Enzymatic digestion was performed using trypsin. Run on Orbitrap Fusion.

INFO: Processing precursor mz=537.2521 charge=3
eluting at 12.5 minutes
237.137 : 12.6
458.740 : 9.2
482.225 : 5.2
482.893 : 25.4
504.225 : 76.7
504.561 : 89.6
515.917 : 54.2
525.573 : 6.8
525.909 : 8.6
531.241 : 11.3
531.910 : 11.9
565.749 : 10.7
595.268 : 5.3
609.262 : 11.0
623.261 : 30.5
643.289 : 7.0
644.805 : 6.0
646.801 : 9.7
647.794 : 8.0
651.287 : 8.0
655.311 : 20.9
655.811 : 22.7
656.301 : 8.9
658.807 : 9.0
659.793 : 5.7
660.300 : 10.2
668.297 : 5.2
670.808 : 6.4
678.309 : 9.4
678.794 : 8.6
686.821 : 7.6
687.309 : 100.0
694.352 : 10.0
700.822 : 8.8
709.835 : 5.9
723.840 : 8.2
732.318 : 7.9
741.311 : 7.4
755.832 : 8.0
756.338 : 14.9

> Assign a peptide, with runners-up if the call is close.
VHKDSERDYWM(ox)K
Chance of being right: 0.99

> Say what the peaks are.
237.137 -> b2, 504.225 -> y11+++, 504.561 -> y11+++ 13C, 515.917 -> precursor-CH4SO+++, 531.241 -> precursor-H2O+++, 565.749 -> y8++, 623.261 -> y9++, 643.289 -> y4, 655.311 -> y10-CH4SO++, 655.811 -> y10-CH4SO++ 13C, 658.807 -> b10++, 678.794 -> y10-NH3++, 687.309 -> y10++, 723.840 -> y11-CH4SO++, 732.318 -> b11++, 755.832 -> y11++